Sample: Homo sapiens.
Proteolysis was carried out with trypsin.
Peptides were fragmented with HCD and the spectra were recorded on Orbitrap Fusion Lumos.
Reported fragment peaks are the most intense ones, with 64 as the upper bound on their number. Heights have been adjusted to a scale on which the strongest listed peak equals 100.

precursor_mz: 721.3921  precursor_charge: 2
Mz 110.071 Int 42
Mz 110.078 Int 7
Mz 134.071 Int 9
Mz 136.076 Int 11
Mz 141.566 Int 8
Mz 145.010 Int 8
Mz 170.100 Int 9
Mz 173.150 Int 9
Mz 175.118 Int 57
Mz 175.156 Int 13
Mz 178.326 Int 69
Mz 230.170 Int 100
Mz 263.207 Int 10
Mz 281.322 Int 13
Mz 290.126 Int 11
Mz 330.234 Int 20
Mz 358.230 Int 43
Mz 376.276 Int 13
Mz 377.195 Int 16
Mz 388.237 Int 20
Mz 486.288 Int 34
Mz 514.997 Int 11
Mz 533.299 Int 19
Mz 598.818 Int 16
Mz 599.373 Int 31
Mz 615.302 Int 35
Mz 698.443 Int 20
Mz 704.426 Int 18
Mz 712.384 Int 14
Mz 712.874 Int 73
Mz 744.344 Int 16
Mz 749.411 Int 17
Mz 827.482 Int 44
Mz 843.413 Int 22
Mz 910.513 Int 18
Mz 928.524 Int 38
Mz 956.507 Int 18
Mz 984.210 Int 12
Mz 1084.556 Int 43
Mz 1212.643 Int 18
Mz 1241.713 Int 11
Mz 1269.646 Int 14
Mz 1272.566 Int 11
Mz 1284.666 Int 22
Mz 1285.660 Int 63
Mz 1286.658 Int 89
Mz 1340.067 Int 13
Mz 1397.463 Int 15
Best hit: [TMT6plex]-QQLVETHMAR
Conf.: 99%
Modified residues: a TMT 6/10/11-plex tag on the N-terminus | Chemical formula: C58[13C]4H105N18[15N]O18S | Cleavages seen: 9 of 9 | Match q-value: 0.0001 | Source protein: Amyloid-beta precursor protein (APP, P05067) | Protein positions: 451-460 | Neutral mass: 1440.770 Da
Matched peaks:
110.071  Imm-H
175.118  y1
230.170  tag ion
330.234  a1
358.230  b1
377.195  y3
486.288  b2
533.299  b7^2+
598.818  b8^2+
599.373  b3
615.302  y5
698.443  b4
712.384  prec-H2O^2+
712.874  prec-NH3^2+
744.344  y6
827.482  b5
843.413  y7
910.513  b6-H2O
928.524  b6
956.507  y8
1084.556  y9